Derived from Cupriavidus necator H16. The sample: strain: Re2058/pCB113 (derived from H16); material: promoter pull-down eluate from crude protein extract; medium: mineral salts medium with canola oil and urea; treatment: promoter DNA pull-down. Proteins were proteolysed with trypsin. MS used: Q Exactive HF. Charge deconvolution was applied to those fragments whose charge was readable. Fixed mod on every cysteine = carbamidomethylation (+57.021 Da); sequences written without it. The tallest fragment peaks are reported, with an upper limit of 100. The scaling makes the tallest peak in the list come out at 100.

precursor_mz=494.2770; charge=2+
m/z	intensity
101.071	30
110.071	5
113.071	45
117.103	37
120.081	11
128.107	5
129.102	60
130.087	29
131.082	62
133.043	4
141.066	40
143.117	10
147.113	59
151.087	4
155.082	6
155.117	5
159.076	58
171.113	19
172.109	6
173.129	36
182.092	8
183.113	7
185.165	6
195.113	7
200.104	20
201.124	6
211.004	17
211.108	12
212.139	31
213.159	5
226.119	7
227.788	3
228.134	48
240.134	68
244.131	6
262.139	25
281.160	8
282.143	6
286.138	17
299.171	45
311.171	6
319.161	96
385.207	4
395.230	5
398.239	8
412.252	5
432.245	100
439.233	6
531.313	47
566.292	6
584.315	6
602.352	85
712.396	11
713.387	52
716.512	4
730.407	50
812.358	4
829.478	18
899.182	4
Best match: GTVQAVLGDK
Confidence in the match: confident, 99%
Mods: none | Elemental formula: C42H74N12O15 | Calculated mass: 986.5397 Da | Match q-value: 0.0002 | Protein match: Large ribosomal subunit protein uL24 (rplX, Q0K630) | Observed mass: 986.539 Da | Stretches of unproven order: G1-T2
Fragment assignments: 147.113: y1 | 262.139: y2 | 319.161: y3 | 432.245: y4 | 531.313: y5 | 602.352: y6 | 730.407: y7 | 829.478: y8 | 159.076: b2 | 129.102: y1-H2O | 130.087: y1-NH3 | 244.131: y2-H2O | 712.396: y7-H2O | 713.387: y7-NH3 | 141.066: b2-H2O | 240.134: b3-H2O | 439.233: b5-H2O | 131.082: a2 | 143.117: int. AV-CO | 171.113: int. AV | 172.109: int. QA-CO | 173.129: int. TV-CO | 183.113: int. TV-H2O | 185.165: int. VL-CO | 200.104: int. QA | 201.124: int. TV | 213.159: int. VL | 228.134: int. VQ | 286.138: int. LGD | 299.171: int. VQA | 385.207: int. VLGD | 398.239: int. VQAV | 101.071: imm(Q)